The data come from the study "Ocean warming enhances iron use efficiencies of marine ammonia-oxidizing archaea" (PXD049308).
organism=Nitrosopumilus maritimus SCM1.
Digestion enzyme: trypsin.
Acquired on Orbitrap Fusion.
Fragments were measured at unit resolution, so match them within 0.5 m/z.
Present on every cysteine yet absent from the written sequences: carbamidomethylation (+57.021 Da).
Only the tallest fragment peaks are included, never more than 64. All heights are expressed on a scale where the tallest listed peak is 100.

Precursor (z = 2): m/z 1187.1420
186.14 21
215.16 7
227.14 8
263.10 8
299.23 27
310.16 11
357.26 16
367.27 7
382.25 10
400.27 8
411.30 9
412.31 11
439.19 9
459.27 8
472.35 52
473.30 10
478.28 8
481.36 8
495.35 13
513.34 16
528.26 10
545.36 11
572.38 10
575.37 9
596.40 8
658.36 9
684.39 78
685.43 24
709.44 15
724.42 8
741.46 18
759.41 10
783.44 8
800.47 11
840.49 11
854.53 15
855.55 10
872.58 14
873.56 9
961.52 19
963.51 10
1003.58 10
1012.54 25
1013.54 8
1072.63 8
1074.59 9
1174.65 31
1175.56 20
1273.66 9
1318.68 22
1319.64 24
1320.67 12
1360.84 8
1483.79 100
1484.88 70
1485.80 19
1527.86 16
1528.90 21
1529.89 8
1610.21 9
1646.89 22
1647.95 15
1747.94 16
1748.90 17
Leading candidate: GQILTLTYPLVGNYGVPDPEVK, near certain
PTMs: none; Chemical formula: C110H173N25O33; Share of listed intensity explained: 59%; Cleavages seen: 14 of 21; Protein match: Carbamoyl phosphate synthase small chain (carA, A9A4K4); Residues: 63-84
Interpreted peaks:
186.14 21 b2
215.16 7 ?
227.14 8 ?
263.10 8 ?
299.23 27 b3
310.16 11 ?
357.26 16 y3-18
367.27 7 ?
382.25 10 ?
400.27 8 ?
411.30 9 ?
412.31 11 b4
439.19 9 ?
459.27 8 ?
472.35 52 y4
473.30 10 y4+i
478.28 8 ?
481.36 8 ?
495.35 13 b5-18
513.34 16 b5
528.26 10 ?
545.36 11 ?
572.38 10 ?
575.37 9 ?
596.40 8 ?
658.36 9 ?
684.39 78 y6
685.43 24 y6+i
709.44 15 b7-18
724.42 8 ?
741.46 18 ?
759.41 10 ?
783.44 8 y7
800.47 11 ?
840.49 11 y8
854.53 15 ?
855.55 10 ?
872.58 14 b8-18
873.56 9 ?
961.52 19 ?
963.51 10 ?
1003.58 10 y9
1012.54 25 ?
1013.54 8 ?
1072.63 8 a10
1074.59 9 ?
1174.65 31 y11
1175.56 20 y11+i
1273.66 9 y12
1318.68 22 ?
1319.64 24 ?
1320.67 12 ?
1360.84 8 ?
1483.79 100 y14
1484.88 70 y14+i
1485.80 19 ?
1527.86 16 ?
1528.90 21 ?
1529.89 8 ?
1610.21 9 ?
1646.89 22 y15
1647.95 15 y15+i
1747.94 16 y16
1748.90 17 y16+i